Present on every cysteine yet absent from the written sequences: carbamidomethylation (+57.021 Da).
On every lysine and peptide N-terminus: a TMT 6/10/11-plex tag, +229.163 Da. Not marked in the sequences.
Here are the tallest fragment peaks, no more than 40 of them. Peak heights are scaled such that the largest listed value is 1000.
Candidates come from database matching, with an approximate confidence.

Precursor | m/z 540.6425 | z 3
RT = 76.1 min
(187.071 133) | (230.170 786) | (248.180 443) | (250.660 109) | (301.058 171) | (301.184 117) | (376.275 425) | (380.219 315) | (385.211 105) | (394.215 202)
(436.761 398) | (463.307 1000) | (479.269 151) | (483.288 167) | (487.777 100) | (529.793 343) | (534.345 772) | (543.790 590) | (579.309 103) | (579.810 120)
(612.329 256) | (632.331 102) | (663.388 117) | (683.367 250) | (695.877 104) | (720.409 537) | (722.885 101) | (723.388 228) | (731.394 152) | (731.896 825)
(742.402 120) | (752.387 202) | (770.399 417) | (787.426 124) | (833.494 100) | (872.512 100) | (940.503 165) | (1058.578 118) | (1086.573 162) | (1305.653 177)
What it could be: {"NREASLGEASK": 0.99}
Modifications: only the fixed ones
Monoisotopic mass: 1618.9044 Da
Precursor mass error: +0.8 ppm
Bonds covered: 7 of 10
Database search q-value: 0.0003
Order not fixed by the main ion series: N1-R2, E3-S5
Ion assignments:
  376.275 y1
  463.307 y2
  534.345 y3
  663.388 y4
  720.409 y5
  833.494 y6
  250.660 b2^2
  787.426 b5
  394.215 b5^2
  479.269 b7^2
  1086.573 b8
  543.790 b8^2
  579.309 b9^2
  483.288 b2-NH3
  612.329 b3-NH3
  683.367 b4-NH3
  770.399 b5-NH3
  385.211 b5-H2O^2
  940.503 b7-NH3
  1058.578 a8
  187.071 int. GE
  230.170 tag ion
  579.810 b9^2 M+1

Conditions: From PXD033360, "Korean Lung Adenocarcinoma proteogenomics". This one is from Homo sapiens. Sample conditions: material: lung tissue; clinical group: never-smoker lung adenocarcinoma without EGFR or ALK alteration; extract: tryptic peptides, high-pH reversed-phase fraction, global proteome; fraction: 5. The protease used was trypsin. Acquired on Q Exactive with HCD.